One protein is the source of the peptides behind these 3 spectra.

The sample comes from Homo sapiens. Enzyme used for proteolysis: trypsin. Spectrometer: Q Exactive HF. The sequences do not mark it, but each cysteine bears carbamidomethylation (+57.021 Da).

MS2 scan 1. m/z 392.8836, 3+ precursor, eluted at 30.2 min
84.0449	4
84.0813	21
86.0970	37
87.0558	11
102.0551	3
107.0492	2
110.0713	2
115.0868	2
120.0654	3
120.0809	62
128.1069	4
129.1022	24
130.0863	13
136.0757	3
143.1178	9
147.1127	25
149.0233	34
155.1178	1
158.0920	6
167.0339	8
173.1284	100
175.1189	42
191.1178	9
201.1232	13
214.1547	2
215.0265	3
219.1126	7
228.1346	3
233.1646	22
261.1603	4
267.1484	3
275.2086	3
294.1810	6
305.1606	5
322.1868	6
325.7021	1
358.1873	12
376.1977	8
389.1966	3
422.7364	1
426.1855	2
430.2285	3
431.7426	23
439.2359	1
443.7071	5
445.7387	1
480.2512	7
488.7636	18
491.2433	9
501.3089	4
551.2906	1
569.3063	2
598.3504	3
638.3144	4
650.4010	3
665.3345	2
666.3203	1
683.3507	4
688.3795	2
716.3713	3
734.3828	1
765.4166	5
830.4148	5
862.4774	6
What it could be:
* SLNPN[Deamidated]RVTFK 98%
Ions assigned:
| m/z | ion |
|---|---|
| 147.1127 | y1 +K |
| 294.1810 | y2 +F |
| 650.4010 | y5 +RVT |
| 325.7021 | y5^2+ |
| 862.4774 | y7 +PN[Deamidated] |
| 431.7426 | y7^2+ |
| 488.7636 | y8^2+ +N |
| 201.1232 | b2 +SL |
| 683.3507 | b6 |
| 129.1022 | y1-H2O |
| 130.0863 | y1-NH3 |
| 422.7364 | y7-H2O^2+ |
| 480.2512 | y8-NH3^2+ |
| 665.3345 | b6-H2O |
| 666.3203 | b6-NH3 |
| 173.1284 | a2 |
| 228.1346 | internal LN |
| 569.3063 | internal PN[Deamidated]RVT |
| 716.3713 | internal PN[Deamidated]RVTF |
| 84.0813 | imm(K-NH3) |
| 86.0970 | imm(L/I) |
| 87.0558 | imm(N) |
| 120.0809 | imm(F) |

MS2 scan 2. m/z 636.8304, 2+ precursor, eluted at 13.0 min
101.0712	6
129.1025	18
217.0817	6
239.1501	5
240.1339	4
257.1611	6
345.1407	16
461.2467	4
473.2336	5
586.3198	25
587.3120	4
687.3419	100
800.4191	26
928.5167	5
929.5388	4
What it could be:
* SEQKIPEATNR 99%
Ions assigned:
| m/z | ion |
|---|---|
| 461.2467 | y4 |
| 687.3419 | y6 +PE |
| 800.4191 | y7 +I |
| 928.5167 | y8 +K |
| 217.0817 | b2 +SE |
| 345.1407 | b3 +Q |
| 473.2336 | b4 +K |
| 586.3198 | b5 +I |
| 257.1611 | internal QK |
| 101.0712 | imm(Q) |

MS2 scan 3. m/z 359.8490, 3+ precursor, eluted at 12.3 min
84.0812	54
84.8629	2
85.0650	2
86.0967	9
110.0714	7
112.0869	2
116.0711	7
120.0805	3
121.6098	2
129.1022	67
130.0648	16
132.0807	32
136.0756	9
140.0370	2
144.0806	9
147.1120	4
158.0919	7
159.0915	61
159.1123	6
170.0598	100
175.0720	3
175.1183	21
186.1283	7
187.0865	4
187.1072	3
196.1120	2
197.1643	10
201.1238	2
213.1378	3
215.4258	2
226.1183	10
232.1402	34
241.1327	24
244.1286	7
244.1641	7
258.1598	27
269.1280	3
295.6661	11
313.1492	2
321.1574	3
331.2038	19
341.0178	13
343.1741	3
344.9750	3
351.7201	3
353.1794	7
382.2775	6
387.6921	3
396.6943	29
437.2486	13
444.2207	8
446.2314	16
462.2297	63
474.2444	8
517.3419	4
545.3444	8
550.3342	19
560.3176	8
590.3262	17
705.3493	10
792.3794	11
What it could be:
* WVSN[Deamidated]KTEGR 99%
Ions assigned:
| m/z | ion |
|---|---|
| 175.1183 | y1 +R |
| 232.1402 | y2 +G |
| 462.2297 | y4 +TE |
| 590.3262 | y5 +K |
| 295.6661 | y5^2+ |
| 705.3493 | y6 +N[Deamidated] |
| 353.1794 | y6^2+ |
| 792.3794 | y7 +S |
| 396.6943 | y7^2+ |
| 446.2314 | y8^2+ +V |
| 158.0919 | y1-NH3 |
| 343.1741 | y3-H2O |
| 444.2207 | y4-H2O |
| 387.6921 | y7-H2O^2+ |
| 258.1598 | a2 |
| 84.0812 | imm(K-NH3) |
| 112.0869 | imm(R-NH3) |
| 159.0915 | imm(W) |

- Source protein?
  Antithrombin-III (SERPINC1, P01008).

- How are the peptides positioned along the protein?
  SEQKIPEATNR (68-78), WVSNKTEGR (221-229), SLNPNRVTFK (426-435).

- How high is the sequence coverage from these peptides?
  6% of the sequence (30 out of 464 residues).